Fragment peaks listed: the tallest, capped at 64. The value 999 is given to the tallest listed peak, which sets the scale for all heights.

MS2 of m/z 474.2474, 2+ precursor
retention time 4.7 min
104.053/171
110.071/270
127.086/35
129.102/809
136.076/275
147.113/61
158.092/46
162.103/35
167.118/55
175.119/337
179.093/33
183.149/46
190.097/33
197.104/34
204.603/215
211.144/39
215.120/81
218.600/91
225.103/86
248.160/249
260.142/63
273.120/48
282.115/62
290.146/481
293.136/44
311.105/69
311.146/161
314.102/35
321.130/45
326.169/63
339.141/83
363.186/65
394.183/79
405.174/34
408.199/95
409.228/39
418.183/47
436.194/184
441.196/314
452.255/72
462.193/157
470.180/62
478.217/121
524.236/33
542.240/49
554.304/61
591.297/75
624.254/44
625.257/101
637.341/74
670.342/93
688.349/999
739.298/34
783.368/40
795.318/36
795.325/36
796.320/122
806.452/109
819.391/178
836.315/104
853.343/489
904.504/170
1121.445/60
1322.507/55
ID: KMPLDDTK [confident, 99%]
Modified residues: none | Chemical formula: C40H70N10O14S | Observed mass: 946.480 Da
Annotation:
104.053/171 imm M
110.071/270 unknown
127.086/35 unknown
129.102/809 y1-H2O
136.076/275 unknown
147.113/61 y1
158.092/46 unknown
162.103/35 unknown
167.118/55 unknown
175.119/337 unknown
179.093/33 unknown
183.149/46 unknown
190.097/33 unknown
197.104/34 unknown
204.603/215 unknown
211.144/39 unknown
215.120/81 unknown
218.600/91 unknown
225.103/86 unknown
248.160/249 y2
260.142/63 b2
273.120/48 unknown
282.115/62 unknown
290.146/481 unknown
293.136/44 unknown
311.105/69 unknown
311.146/161 unknown
314.102/35 unknown
321.130/45 unknown
326.169/63 internal PLD
339.141/83 unknown
363.186/65 y3
394.183/79 unknown
405.174/34 unknown
408.199/95 unknown
409.228/39 unknown
418.183/47 unknown
436.194/184 unknown
441.196/314 internal PLDD
452.255/72 unknown
462.193/157 unknown
470.180/62 unknown
478.217/121 y4
524.236/33 unknown
542.240/49 unknown
554.304/61 unknown
591.297/75 y5
624.254/44 unknown
625.257/101 unknown
637.341/74 unknown
670.342/93 y6-H2O
688.349/999 y6
739.298/34 unknown
783.368/40 b7-H2O
795.318/36 unknown
795.325/36 unknown
796.320/122 unknown
806.452/109 unknown
819.391/178 y7
836.315/104 unknown
853.343/489 unknown
904.504/170 unknown
1121.445/60 unknown
1322.507/55 unknown

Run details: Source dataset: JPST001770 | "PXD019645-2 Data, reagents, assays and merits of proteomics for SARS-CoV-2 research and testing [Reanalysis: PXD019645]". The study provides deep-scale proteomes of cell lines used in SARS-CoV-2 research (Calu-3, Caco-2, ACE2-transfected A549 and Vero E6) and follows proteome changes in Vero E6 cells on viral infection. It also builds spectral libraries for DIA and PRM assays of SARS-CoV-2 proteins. The peptides result from digestion with trypsin. The mass spectrometer was Orbitrap Fusion Lumos.